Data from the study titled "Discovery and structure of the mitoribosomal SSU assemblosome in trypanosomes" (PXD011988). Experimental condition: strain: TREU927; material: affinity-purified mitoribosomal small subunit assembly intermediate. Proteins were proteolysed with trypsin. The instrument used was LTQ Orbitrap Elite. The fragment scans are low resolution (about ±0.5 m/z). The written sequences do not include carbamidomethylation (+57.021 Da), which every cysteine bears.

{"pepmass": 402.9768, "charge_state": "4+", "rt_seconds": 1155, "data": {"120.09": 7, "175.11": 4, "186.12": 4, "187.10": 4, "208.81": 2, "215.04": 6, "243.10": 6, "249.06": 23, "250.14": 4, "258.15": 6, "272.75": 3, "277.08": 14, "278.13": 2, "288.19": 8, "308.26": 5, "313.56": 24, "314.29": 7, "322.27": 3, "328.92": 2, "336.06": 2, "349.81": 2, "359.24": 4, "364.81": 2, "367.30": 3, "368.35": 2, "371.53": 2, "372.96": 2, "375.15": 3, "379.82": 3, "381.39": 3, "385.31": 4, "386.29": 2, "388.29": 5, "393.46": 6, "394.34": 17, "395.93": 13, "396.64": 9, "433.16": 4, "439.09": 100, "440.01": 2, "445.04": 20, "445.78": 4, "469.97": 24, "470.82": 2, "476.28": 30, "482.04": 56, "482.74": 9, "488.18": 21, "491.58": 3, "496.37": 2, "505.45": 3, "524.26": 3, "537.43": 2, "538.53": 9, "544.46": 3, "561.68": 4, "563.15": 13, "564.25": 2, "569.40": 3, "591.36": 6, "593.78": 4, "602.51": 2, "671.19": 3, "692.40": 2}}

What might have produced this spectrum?
FEEQHPLLAGALRK
Match confidence: 0.99

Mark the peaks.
{"439.09": "y12-H2O 3+", "482.04": "y13-H2O 3+", "469.97": "y9 2+", "313.56": "y9 3+", "249.06": "a2", "445.04": "y12 3+", "277.08": "b2", "538.53": "y10 2+", "544.46": "y5", "671.19": "b5"}

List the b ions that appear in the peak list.
b2 and b5.